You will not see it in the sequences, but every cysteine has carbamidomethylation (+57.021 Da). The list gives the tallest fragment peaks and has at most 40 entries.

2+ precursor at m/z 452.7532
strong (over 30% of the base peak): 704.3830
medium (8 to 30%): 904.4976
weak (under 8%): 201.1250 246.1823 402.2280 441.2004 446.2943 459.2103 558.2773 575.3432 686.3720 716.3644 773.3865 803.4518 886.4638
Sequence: TVEEK(+72.02)VK 75%
Measured neutral mass: 903.492 Da
Fragment annotation: b2 = 201.13, y2 = 246.18, y6++ = 402.23, b4-H2O = 441.20, y3 = 446.29, b4 = 459.21, internal VEEK(+72.02) = 558.28, y4 = 575.34, y5-H2O = 686.37, y5 = 704.38, y6 = 803.45, p = 904.50

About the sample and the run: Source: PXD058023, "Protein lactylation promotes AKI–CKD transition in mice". The analysed material came from Mus musculus. The enzyme used for digestion was trypsin. The measurements were made on timsTOF Pro. Note that fragments of known charge are reported as if singly charged.